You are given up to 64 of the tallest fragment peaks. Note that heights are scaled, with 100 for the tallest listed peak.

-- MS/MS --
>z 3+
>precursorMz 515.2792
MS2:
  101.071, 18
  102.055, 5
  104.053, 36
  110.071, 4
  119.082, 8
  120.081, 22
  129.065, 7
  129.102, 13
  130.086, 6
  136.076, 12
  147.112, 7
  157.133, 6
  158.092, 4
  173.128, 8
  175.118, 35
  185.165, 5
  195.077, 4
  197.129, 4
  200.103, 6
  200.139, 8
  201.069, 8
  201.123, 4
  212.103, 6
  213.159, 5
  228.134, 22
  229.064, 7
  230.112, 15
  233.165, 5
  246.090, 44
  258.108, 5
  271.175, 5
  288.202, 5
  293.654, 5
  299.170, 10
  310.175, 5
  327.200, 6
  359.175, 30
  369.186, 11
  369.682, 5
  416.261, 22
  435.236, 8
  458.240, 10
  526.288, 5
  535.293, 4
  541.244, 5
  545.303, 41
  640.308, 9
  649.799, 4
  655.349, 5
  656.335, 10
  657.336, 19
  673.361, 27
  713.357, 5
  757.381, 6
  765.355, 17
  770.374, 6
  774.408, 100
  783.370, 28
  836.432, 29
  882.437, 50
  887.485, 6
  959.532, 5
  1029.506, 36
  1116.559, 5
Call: MNIVQAITQEQLR
Posterior probability: 99%
PTMs: none | Molecular formula: C65H114N20O21S | Calculated mass: 1542.8188 Da | Error: -2.0 ppm | Bonds covered: 10 of 12 | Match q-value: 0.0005 | Neutral mass: 1542.816 Da | Residues the ladder does not order: M1-N2, Q5-A6
Peak identities: 774.408 = y6, 246.090 = b2, 545.303 = y4, 104.053 = Imm-M, 175.118 = y1, 359.175 = b3, 673.361 = y5, 228.134 = int. NI, 416.261 = y3, 657.336 = b6, 101.071 = Imm-Q, 230.112 = int. TQ, 458.240 = b4, 299.170 = int. VQA, 656.335 = y5-NH3, 640.308 = b6-NH3, 200.139 = int. NI-CO, 229.064 = b2-NH3, 200.103 = int. QA, 327.200 = int. NIV, 757.381 = y6-NH3, 212.103 = int. TQ-H2O, 887.485 = y7, 288.202 = y2, 213.159 = int. IV, 185.165 = int. IV-CO, 655.349 = y5-H2O, 102.055 = Imm-E, 258.108 = int. QE, 271.175 = y2-NH3, 158.092 = y1-NH3

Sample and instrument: Protease: trypsin. The instrument was Q Exactive. These are deconvoluted peaks, so an ion of higher charge, the precursor included, can appear at its 1+ m/z.